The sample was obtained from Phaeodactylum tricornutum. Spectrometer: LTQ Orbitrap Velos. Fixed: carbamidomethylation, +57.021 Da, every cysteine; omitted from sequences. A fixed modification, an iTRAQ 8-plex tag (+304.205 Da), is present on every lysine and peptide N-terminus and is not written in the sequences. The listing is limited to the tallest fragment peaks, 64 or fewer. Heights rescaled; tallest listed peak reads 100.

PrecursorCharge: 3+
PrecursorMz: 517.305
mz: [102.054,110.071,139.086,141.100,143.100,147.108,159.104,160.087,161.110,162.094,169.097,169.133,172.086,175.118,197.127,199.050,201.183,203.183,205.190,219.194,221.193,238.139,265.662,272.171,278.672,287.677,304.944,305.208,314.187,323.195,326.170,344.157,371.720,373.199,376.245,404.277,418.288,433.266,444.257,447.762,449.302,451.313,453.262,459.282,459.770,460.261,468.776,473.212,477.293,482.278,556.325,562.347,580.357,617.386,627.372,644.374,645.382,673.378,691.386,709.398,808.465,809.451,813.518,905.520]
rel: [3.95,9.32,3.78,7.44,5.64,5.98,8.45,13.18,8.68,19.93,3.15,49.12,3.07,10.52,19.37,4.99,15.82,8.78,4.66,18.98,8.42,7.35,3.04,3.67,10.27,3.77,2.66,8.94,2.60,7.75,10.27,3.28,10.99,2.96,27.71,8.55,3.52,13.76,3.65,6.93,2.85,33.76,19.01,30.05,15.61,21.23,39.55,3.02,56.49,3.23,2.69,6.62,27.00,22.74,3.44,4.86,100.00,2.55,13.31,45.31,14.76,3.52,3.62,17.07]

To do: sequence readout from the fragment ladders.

The precursor is at m/z 517.305, its charge is 3+, and its neutral mass is 1548.893 Da.

From the C-terminus, the y series, with water plus one proton (19.018) as its origin:
y1 451.313: +432.295 = K(+304.21)
y2 580.357: +129.044 = E
y3 709.398: +129.041 = E
y4 808.465: +99.067 = V
y5 905.520: +97.055 = P
The last y ion falls 644.38 short of MH+, which corresponds to a gap (residues unknown)

Stepping through the b ions from the N-terminus, beginning from a proton (1.007):
b1 376.245: +375.238 = A with the terminal +304.21
b2 477.293: +101.048 = T
b4 645.382: +168.089 = perhaps A + P (order unknown)

Combined: AT<168.089>PVEEK. These steps give only the mass of each gap.

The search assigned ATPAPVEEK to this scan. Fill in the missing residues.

PA accounts for the 168.089 gap (calc. 168.090).
Total: 1548.897 Da calculated, 1548.893 Da from the precursor.

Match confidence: almost certain, 99%
Fragment annotation:
102.05 immonium E
141.10 int(PA-28)
169.10 int(PA)
169.13 int(PV-28)
197.13 int(PV)
305.21 intact tag
326.17 int(PVE)
376.25 b1
444.26 y5-18^2
449.30 a2
451.31 y1
453.26 y5^2
459.28 b2-18
477.29 b2
562.35 y2-18
580.36 y2
617.39 a4
627.37 b4-18
645.38 b4
691.39 y3-18
709.40 y3
808.47 y4
905.52 y5